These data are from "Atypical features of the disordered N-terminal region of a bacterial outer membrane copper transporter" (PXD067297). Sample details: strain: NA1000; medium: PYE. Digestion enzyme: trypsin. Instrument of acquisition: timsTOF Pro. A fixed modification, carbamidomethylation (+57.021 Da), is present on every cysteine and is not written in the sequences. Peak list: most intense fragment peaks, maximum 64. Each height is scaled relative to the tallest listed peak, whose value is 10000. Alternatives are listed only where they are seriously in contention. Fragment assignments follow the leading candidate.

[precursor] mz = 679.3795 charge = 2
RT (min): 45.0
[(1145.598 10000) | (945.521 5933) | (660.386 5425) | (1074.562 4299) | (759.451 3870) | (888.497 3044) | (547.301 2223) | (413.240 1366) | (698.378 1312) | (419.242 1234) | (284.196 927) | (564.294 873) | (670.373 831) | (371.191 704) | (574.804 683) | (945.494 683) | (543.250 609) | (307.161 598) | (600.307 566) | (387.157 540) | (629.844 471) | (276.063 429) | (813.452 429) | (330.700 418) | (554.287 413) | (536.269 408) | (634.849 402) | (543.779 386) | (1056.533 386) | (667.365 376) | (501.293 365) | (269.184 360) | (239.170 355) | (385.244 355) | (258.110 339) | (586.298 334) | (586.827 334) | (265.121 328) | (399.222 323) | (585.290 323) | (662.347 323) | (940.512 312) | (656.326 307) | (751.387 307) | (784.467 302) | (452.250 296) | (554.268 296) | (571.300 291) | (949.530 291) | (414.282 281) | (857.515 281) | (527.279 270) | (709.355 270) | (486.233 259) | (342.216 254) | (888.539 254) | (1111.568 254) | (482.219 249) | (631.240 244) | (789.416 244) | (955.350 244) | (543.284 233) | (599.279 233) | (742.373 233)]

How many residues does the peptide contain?
Number of residues: 12.

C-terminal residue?
R, arginine.

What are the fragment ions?
y3+ +LMR (419.24), y4+ +Q (547.30), y5+ +L (660.39), y6+ +V (759.45), y7+ +E (888.50), y8+ +G (945.52), y9+ +E (1074.56), y10+ +A (1145.60), y11++ +I (629.84), b3+ +VIA (284.20), b4+ +E (413.24), b7+ +GEV (698.38), y10-H2O++ (564.29), b5-H2O+ (452.25), a4+ (385.24), prec-H2O++ (670.37), internal AEG (258.11), internal IAEG (371.19), internal GEVL (399.22)

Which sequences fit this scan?
VIAEGEVLQLMR
Certainty: very high
Alternatives: none in contention